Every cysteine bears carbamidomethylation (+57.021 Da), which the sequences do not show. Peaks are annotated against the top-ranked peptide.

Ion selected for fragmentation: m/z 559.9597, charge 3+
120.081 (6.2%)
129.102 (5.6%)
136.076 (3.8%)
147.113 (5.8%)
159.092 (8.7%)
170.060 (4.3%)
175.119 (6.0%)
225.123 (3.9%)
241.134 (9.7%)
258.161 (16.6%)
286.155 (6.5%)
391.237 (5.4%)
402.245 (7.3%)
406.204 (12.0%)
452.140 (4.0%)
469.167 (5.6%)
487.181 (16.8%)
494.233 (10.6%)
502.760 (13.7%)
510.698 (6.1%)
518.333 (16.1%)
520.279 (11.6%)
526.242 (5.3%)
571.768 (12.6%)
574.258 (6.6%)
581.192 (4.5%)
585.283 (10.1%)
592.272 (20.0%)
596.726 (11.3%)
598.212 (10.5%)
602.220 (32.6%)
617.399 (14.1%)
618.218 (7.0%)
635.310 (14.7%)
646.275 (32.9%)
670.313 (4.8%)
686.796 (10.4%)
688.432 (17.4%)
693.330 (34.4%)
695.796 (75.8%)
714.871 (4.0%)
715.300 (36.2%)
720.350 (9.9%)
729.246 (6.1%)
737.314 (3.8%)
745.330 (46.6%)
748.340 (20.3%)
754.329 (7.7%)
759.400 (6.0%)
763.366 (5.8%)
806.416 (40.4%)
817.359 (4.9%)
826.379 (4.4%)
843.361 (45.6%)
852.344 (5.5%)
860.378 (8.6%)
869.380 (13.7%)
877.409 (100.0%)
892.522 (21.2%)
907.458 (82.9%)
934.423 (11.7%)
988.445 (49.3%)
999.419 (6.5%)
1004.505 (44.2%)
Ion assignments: [(147.11, "y(1) +K"), (518.33, "y(5)"), (617.40, "y(6) +V"), (688.43, "y(7) +A"), (892.52, "y(9) +GF"), (602.22, "b(5)"), (715.30, "b(6) +L"), (843.36, "b(8) +AG"), (129.10, "y(1)-H2O"), (571.77, "b(11)-H2O²⁺"), (693.33, "b(14)-H2O²⁺"), (120.08, "F immonium"), (136.08, "Y immonium")]
Peptide: HGEYDLAGFAVGSVKK
Confidence in the match: 99%
Other candidates: -
Modifications: none; Formula: C76H116N20O23; Calculated mass: 1676.8522 Da; Mass error: +3.0 ppm; Share of listed intensity explained: 23%; Bond coverage: 8 of 15; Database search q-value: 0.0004; From protein: Phosphoribosylformylglycinamidine cyclo-ligase (PPAR00522_LOCUS17058, A0A7S0VJZ2); Location: 172-187

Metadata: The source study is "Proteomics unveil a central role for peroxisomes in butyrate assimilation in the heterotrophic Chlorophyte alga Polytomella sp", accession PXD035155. Biological source: Polytomella sp. SAG 198.80. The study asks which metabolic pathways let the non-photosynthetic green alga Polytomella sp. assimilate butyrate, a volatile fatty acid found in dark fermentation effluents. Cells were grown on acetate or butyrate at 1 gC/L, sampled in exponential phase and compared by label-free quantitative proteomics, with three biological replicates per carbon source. Experimental condition: strain: SAG 198.80; material: cells; medium: HAP medium with acetate (1 gC/L); time: exponential growth phase. Digestion protease: trypsin. Spectrometer: Q Exactive HF.